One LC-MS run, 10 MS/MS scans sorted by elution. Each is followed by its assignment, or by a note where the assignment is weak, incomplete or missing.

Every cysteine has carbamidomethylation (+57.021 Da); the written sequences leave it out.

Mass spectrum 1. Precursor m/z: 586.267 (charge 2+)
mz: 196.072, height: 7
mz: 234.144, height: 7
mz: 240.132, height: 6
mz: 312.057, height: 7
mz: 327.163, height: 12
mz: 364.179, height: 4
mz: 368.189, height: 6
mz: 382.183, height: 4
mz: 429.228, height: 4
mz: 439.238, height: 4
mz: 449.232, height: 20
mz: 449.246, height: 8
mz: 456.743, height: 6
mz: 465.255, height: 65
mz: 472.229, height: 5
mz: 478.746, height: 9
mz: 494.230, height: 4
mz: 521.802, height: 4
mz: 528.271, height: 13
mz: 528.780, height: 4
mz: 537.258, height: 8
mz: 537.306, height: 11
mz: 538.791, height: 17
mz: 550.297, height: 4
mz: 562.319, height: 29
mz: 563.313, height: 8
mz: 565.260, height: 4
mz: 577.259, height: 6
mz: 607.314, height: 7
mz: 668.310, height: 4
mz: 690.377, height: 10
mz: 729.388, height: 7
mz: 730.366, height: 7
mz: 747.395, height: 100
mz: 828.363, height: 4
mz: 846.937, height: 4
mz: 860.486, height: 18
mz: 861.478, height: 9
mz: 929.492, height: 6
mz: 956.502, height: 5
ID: GSS(ph)LGQISGASK [very likely]; else GS(ph)SLGQISGASK [long shot]
Too few site-determining ions to place the modification firmly.
Modifications: phosphorylation on S3
Share of listed intensity explained: 63%
Bond coverage: 6 of 11
Observed mass: 1170.519 Da
Identified fragments under the best match: 234.144: y2, 312.057: b3, 327.163: b4-98, 449.232: y5, 465.255: y10-98^2, 562.319: y6, 577.259: precursor-18^2, 690.377: y7, 729.388: y8-18, 730.366: y8-17, 747.395: y8, 860.486: y9, 929.492: y10-98

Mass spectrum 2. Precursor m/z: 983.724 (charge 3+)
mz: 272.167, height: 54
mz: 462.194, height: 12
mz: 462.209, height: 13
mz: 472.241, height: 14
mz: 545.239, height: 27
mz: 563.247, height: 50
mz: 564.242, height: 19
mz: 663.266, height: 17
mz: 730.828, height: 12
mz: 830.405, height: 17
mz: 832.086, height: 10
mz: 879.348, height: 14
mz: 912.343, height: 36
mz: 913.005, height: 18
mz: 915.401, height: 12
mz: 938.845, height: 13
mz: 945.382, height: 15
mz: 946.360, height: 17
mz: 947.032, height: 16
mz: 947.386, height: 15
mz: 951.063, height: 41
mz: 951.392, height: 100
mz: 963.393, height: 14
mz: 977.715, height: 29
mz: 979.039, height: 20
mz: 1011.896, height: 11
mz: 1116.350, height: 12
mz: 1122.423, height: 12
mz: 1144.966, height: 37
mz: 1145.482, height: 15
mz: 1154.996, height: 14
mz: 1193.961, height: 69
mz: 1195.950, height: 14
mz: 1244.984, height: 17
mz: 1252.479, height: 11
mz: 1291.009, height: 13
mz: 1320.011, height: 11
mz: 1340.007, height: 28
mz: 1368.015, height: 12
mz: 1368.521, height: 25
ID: LTSCTPGLEDEKEAS(ph)ENETDM(ox)EDPR [very likely]
Modifications: phosphorylation on S15 and oxidation on M21
Share of listed intensity explained: 53%
Bond coverage: 6 of 24
Observed mass: 2948.150 Da
Identified fragments: 545.239: b5-18, 563.247: b5, 730.828: b13^2, 830.405: b8, 879.348: y7, 912.343: y23^3, 951.063: precursor-98^3, 951.392: precursor-98^3 iso1, 977.715: precursor-18^3, 1122.423: y9, 1144.966: y20-98^2, 1193.961: y20^2, 1368.015: y23^2, 1368.521: y23^2 iso1

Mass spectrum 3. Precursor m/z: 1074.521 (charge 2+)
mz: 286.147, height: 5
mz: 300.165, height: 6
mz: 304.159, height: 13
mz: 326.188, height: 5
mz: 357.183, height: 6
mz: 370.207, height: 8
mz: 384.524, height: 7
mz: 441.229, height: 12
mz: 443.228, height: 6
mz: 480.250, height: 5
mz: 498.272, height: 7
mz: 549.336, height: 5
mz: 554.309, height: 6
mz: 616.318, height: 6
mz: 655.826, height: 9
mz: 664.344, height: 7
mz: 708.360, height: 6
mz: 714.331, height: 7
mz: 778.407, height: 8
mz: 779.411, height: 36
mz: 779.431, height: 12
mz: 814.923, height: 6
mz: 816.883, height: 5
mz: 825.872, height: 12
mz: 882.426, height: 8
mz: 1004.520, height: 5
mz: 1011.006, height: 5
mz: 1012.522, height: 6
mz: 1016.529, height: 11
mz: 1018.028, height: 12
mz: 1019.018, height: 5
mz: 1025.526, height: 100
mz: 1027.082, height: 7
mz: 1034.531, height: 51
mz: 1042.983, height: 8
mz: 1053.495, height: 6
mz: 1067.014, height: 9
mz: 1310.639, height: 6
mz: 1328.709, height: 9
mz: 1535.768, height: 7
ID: GAGAAGLPQPPRES(ph)PQLHER [very likely]
Modifications: phosphorylation on S14
Share of listed intensity explained: 45%
Bond coverage: 6 of 19
Observed mass: 2147.027 Da
Identified fragments: 286.147: y2-18, 304.159: y2, 441.229: y3, 480.250: b7-18, 498.272: b7, 554.309: y4, 664.344: y5-18, 779.411: y6, 816.883: y13-18^2, 882.426: y14^2, 1025.526: precursor-98^2

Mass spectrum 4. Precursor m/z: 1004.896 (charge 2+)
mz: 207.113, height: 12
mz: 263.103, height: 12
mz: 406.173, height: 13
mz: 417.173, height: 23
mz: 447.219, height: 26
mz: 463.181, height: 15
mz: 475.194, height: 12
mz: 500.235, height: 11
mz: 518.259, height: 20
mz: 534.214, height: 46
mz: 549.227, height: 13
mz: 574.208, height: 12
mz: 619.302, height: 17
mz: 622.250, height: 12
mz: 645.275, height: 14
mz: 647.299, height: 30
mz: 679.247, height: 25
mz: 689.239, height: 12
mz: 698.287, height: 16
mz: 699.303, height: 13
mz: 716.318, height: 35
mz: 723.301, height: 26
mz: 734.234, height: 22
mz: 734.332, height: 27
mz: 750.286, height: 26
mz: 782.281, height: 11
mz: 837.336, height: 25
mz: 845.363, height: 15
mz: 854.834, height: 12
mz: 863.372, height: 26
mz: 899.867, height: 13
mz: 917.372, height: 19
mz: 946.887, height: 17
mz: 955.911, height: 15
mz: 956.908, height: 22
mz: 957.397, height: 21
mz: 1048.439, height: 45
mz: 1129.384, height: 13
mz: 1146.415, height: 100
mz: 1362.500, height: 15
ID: IAFDAESEPNNSSGS(ph)M(ox)EK [very likely]; else IAFDAESEPNNSS(ph)GSM(ox)EK [long shot]
Too few site-determining ions to place the modification firmly.
Modifications: phosphorylation on S15 and oxidation on M16
Share of listed intensity explained: 58%
Bond coverage: 6 of 17
Observed mass: 2007.777 Da
Identified fragments under the best match: 263.103: int. FD, 447.219: b4, 463.181: int. FDAE, 518.259: b5, 549.227: y5-98, 619.302: a6, 647.299: b6, 716.318: b7-18, 723.301: y7-98, 734.234: y6, 734.332: b7, 837.336: y8-98, 845.363: b8-18, 863.372: b8, 955.911: precursor-98^2, 1048.439: y10-98, 1129.384: y10-17, 1146.415: y10, 1362.500: y12

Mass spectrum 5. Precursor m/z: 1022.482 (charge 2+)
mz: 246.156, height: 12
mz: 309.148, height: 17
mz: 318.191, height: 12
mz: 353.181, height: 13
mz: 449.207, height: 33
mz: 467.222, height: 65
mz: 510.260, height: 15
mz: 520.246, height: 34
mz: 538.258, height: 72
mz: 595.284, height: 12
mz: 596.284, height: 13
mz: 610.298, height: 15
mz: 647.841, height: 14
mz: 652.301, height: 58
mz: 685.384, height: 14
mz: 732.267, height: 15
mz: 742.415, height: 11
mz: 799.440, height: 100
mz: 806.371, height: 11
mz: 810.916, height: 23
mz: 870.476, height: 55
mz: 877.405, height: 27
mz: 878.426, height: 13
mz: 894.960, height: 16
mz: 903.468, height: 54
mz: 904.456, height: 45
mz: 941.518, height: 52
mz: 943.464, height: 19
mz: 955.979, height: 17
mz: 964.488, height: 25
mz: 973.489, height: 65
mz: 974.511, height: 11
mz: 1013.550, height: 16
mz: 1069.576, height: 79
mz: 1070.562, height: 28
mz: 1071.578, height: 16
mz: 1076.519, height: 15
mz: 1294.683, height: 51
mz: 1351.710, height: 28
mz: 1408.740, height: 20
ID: AS(ph)PAGTAGGPGAGAAAGGTGPLAAR [likely]; else ASPAGT(ph)AGGPGAGAAAGGTGPLAAR [long shot]
Too few site-determining ions to place the modification firmly.
Observed mass: 2042.949 Da
Identified fragments under the best match: 246.156: y2, 467.222: b6-98, 538.258: b7-98, 595.284: b8-98, 647.841: y16^2, 652.301: b9-98, 732.267: b9-18, 742.415: y8, 799.440: y9, 806.371: b11-98, 810.916: y21-17^2, 870.476: y10, 877.405: b12-98, 894.960: y23-17^2, 903.468: y23^2, 941.518: y11, 973.489: precursor-98^2, 1069.576: y13, 1076.519: b15-98, 1294.683: y16, 1351.710: y17, 1408.740: y18

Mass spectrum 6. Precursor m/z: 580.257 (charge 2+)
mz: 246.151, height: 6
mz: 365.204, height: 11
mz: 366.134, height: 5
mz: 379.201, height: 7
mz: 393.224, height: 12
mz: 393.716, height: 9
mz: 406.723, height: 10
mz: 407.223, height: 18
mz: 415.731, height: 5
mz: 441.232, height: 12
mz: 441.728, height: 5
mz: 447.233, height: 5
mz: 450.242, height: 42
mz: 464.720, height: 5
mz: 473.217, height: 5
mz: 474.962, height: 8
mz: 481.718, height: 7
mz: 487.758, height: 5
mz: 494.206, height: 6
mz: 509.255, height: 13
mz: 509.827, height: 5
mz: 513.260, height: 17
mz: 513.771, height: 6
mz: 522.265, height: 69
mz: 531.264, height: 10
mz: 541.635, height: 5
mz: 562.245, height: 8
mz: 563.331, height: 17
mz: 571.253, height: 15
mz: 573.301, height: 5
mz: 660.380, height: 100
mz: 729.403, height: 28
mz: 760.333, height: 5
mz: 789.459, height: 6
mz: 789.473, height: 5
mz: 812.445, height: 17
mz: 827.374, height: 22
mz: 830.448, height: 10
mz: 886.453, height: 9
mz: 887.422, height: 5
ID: SGSTS(ph)PLGFAR [near certain]
Modifications: phosphorylation on S5
Share of listed intensity explained: 53%
Bond coverage: 7 of 10
Observed mass: 1158.499 Da
Identified fragments: 246.151: y2, 365.204: y7-98^2, 393.224: y3, 415.731: y8-98^2, 450.242: y4, 464.720: y8^2, 487.758: y10-98^2, 531.264: precursor-98^2, 563.331: y5, 571.253: precursor-18^2, 660.380: y6, 729.403: y7-98, 827.374: y7, 830.448: y8-98, 887.422: b10-98

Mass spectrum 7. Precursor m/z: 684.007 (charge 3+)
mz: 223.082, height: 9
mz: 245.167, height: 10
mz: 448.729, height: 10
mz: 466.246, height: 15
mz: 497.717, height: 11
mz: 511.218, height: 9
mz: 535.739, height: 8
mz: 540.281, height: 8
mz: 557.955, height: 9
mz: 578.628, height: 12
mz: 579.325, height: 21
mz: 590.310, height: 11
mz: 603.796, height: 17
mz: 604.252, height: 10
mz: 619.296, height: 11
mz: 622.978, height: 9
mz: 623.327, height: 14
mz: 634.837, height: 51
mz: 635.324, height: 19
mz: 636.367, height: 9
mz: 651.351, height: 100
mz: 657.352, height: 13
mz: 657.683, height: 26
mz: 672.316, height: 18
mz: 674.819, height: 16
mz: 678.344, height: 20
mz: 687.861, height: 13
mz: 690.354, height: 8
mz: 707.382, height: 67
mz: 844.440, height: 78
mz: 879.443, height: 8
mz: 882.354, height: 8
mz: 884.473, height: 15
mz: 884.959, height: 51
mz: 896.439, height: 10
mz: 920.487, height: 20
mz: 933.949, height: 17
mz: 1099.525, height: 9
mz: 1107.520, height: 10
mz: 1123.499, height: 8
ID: LAVS(ph)SRGENLVHQIQYR [toss-up]; else LAVSS(ph)RGENLVHQIQYR [long shot]
Too few site-determining ions to place the modification firmly.
Observed mass: 2048.999 Da
Identified fragments under the best match: 448.729: b9-98^2, 466.246: y3, 497.717: b9^2, 579.325: y4, 603.796: b11^2, 623.327: b12-98^2, 651.351: precursor-98^3, 672.316: b12^2, 678.344: precursor-17^3, 690.354: y5-17, 707.382: y5, 844.440: y6, 884.473: y15-98^2, 1107.520: b10

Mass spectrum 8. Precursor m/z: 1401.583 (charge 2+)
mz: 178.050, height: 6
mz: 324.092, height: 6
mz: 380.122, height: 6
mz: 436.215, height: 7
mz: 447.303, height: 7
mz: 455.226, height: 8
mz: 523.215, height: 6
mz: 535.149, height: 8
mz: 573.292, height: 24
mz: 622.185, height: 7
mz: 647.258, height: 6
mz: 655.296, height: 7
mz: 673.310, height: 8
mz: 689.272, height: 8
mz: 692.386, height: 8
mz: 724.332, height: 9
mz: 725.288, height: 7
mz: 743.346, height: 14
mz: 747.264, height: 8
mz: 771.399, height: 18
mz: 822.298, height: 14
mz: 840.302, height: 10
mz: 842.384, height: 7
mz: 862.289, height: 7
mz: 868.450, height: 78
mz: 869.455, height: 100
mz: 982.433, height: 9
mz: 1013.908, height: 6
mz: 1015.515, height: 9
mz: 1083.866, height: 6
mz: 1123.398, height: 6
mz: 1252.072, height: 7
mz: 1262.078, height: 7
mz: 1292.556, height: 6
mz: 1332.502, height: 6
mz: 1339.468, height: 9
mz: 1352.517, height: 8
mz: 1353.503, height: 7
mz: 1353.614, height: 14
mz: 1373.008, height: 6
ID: NS(ph)PSSSLSPGSGGTDSDSSFPPTPTAER [long shot]; else NSPSSSLS(ph)PGSGGTDSDSSFPPTPTAER [long shot]
Too few site-determining ions to place the modification firmly.
Observed mass: 2801.151 Da
Identified fragments under the best match: 535.149: b5-18, 573.292: y5, 622.185: b6-18, 655.296: b7-98, 771.399: y7, 822.298: b8-18, 840.302: b8, 868.450: y8, 1015.515: y9, 1252.072: y26-18^2

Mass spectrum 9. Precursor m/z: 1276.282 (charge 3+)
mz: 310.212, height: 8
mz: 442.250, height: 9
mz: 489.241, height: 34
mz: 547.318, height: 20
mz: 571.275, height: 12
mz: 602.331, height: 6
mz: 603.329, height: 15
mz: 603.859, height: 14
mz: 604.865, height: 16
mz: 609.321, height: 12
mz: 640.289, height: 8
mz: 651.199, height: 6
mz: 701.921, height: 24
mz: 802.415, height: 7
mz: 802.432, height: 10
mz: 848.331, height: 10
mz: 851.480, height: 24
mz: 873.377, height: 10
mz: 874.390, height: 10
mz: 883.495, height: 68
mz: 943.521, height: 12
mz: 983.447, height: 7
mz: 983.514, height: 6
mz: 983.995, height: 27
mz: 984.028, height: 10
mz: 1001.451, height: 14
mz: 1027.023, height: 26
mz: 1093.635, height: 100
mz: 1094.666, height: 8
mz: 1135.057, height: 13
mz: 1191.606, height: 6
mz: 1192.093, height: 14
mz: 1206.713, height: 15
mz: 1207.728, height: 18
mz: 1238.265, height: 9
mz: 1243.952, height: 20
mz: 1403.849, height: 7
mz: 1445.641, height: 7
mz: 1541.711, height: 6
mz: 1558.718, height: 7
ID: VSEPGTSSQQSDEILSES(ph)PSPSDPVLPLPALIQEGR [likely]; else VSEPGTSSQQSDEILSESPS(ph)PSDPVLPLPALIQEGR [long shot]
Too few site-determining ions to place the modification firmly.
Observed mass: 3825.824 Da
Identified fragments under the best match: 310.212: int. PVL, 442.250: y8^2, 489.241: y4, 547.318: y10^2, 571.275: b6, 602.331: y5, 603.859: y11^2, 609.321: int. PSDPVL, 640.289: b7-18, 701.921: y13^2, 851.480: y16^2, 883.495: y8, 943.521: y18^2, 983.447: b10-18, 1001.451: b10, 1027.023: y19^2, 1093.635: y10, 1135.057: y21^2, 1191.606: y22^2, 1206.713: y11, 1445.641: b14, 1541.711: b15-17, 1558.718: b15

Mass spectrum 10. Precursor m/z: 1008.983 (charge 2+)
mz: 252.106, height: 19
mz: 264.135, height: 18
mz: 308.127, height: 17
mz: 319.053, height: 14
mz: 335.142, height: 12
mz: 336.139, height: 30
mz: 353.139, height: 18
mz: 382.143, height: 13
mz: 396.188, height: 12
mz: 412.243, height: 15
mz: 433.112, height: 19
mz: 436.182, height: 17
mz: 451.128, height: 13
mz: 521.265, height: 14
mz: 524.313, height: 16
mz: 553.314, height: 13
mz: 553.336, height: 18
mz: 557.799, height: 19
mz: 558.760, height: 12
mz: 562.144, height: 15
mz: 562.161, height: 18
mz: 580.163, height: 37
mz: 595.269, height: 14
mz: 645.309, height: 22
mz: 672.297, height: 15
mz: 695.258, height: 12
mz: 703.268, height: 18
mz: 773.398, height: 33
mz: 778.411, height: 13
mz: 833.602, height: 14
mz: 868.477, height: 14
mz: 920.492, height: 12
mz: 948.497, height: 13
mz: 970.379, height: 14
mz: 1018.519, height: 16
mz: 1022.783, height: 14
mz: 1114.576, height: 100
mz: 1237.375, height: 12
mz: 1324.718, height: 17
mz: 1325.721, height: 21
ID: (pyro)-QS(ph)ATEIPLPMLPLADTEK [likely]; else (pyro)-QSAT(ph)EIPLPMLPLADTEK [long shot]
Too few site-determining ions to place the modification firmly.
Observed mass: 2015.951 Da
Identified fragments under the best match: 353.139: b4-98, 433.112: b4-18, 451.128: b4, 557.799: y10^2, 562.161: b5-18, 580.163: b5, 595.269: b6-98, 773.398: y7, 868.477: y8-18, 1114.576: y10, 1324.718: y12, 1325.721: y12 iso1

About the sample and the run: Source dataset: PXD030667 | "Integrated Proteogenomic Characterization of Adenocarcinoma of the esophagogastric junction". The sample was prepared from Homo sapiens. Proteogenomic study of adenocarcinoma of the esophagogastric junction (AEG), profiling the proteome and phosphoproteome of tumor tissues and paired normal adjacent tissues from 103 untreated patients. Tumor versus normal differences and proteomic subtypes of tumors were examined. Tissue ground in liquid nitrogen, Triton X-100 lysis, TCA precipitation, trypsin digestion; IMAC phosphopeptide enrichment for phosphoproteome; nanoElute nanoLC on 25 cm C18 column, timsTOF Pro in PASEF mode. Digested with trypsin.